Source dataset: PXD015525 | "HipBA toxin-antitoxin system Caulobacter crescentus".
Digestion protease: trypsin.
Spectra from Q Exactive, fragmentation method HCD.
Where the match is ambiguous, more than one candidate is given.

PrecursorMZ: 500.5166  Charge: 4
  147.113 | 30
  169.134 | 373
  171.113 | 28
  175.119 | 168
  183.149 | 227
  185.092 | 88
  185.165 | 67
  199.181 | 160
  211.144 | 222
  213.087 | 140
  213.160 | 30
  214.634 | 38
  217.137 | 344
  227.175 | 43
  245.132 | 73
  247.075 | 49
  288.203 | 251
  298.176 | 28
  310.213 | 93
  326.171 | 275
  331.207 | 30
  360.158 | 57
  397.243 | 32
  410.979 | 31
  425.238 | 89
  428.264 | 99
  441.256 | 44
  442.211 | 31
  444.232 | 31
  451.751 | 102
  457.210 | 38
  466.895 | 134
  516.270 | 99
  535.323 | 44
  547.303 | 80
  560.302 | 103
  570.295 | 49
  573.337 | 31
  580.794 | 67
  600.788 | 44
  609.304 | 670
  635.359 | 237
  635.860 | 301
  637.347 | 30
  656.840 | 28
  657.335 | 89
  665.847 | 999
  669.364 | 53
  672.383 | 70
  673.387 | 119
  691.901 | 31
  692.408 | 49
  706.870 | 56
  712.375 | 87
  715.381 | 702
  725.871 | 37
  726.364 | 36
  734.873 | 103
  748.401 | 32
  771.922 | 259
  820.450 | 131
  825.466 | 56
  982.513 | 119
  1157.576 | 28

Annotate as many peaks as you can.
* 175.12 = y1
* 451.75 = y7++
* 516.27 = y8++
* 580.79 = y9++
* 609.30 = y10++
* 665.85 = y11++
* 444.23 = y11+++
* 715.38 = y12++
* 771.92 = y13++
* 820.45 = y14++
* 547.30 = y14+++
* 245.13 = b2
* 360.16 = b3
* 457.21 = b4
* 570.30 = b5
* 669.36 = b6
* 600.79 = y10-NH3++
* 656.84 = y11-H2O++
* 657.34 = y11-NH3++
* 706.87 = y12-NH3++
* 217.14 = a2
* 171.11 = int(IG)
* 183.15 = int(PL-CO)
* 185.09 = int(DP-CO)
* 185.17 = int(LV-CO)
* 211.14 = int(PL)
* 213.09 = int(DP)
* 213.16 = int(LV)
* 247.08 = int(MD)
* 310.21 = int(PLV)
* 326.17 = int(DPL)
* 425.24 = int(DPLV)
* 428.26 = int(TVAR)

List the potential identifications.
1. IMDPLVIGEEHYTVARR (prob. 0.99)

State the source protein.
ATP synthase subunit beta (atpD, Q9A2V9), residues 419 to 435.

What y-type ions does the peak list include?
y1, y7, y8, y9, y10, y11, y12, y13 and y14.